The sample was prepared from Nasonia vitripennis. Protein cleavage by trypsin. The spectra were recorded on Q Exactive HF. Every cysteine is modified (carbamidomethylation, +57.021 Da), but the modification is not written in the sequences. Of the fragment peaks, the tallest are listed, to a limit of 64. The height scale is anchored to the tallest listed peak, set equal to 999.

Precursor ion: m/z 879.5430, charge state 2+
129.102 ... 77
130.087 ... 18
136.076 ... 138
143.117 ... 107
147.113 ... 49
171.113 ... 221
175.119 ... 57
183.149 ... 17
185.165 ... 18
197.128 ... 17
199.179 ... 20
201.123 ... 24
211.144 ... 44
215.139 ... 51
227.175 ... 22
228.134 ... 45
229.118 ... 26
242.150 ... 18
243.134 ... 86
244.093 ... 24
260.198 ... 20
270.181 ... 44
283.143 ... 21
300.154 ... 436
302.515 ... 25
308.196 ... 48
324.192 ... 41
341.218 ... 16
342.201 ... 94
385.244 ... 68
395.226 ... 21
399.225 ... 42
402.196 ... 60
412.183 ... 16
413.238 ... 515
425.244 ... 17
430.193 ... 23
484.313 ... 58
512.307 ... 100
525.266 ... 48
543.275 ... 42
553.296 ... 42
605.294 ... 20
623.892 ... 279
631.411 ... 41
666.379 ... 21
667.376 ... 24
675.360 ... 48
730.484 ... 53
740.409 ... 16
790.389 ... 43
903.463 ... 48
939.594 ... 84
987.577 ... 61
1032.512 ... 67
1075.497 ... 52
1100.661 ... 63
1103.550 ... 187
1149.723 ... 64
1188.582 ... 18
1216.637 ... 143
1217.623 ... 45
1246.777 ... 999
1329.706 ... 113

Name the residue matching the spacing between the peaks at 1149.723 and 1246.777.
Observed 97.054, residue mass 97.053, matched to proline (P).

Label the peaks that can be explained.
y1 147.113; y2 260.198; y8 939.594; y10 1149.723; y11 1246.777; y11²⁺ 623.892; b2 171.113; b3 300.154; b4 413.238; b5 512.307; y1-H2O 129.102; y1-NH3 130.087; b4-H2O 395.226; a2 143.117; a4 385.244; a5 484.313; internal PL-CO 183.149; internal VP 197.128; internal II-CO 199.179; internal VE-CO 201.123; internal PL 211.144; internal EL-CO 215.139; internal II 227.175; internal VQ 228.134; internal VE 229.118; internal EL 243.134; internal PPL 308.196; internal VEL-H2O 324.192; internal IVQ 341.218; internal VEL 342.201

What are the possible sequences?
AVELVPPLPIIVQELK (confident, 99%)

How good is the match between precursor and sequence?
The error is +0.7 ppm, given a calculated m/z of 879.5424.

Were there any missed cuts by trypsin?
No.

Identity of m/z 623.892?
You are looking at y11²⁺ at m/z 623.892, which corresponds to the last 11 residues (PPLPIIVQELK), charge 2+.

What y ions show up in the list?
y1, y2, y8, y10 and y11.